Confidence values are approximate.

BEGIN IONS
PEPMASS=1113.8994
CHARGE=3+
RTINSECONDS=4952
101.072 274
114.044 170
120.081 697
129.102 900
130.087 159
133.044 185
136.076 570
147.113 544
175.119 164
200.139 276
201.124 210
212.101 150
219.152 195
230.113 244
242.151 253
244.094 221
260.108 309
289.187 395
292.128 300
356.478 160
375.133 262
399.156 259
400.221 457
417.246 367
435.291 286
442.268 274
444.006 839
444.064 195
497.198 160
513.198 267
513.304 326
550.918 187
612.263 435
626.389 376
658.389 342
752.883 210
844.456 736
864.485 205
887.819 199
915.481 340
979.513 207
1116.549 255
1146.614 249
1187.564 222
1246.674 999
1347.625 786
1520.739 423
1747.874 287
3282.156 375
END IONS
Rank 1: AKELALTQYQMGADIIFVC[Carbamidomethyl]ASNAGEGALQAAK (0.90)
Mods: carbamidomethylation on C19 | Calculated monoisotopic mass: 3338.6639 Da | Precursor mass error: +3.7 ppm | Explained intensity: 63% | Backbone bonds with an ion: 13 of 31
Marked peaks: 129.102 y1-H2O; 1347.625 y14; 844.456 y9; 120.081 immonium F; 136.076 immonium Y; 147.113 y1; 400.221 y4-NH3; 1520.739 b14; 289.187 y3; 626.389 b6; 417.246 y4; 658.389 y7; 915.481 y10; 513.304 b5; 260.108 internal QM; 292.128 internal QY; 200.139 b2; 101.072 immonium Q; 442.268 b4; 375.133 internal MGAD; 242.151 internal LQ; 1146.614 b10; 230.113 internal TQ; 244.094 internal GAD; 201.124 y2-NH3; 133.044 immonium C(cam); 130.087 y1-NH3; 212.101 internal TQ-H2O

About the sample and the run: Sample details: material: cell pellet. For digestion, trypsin was used. Instrument: Q Exactive.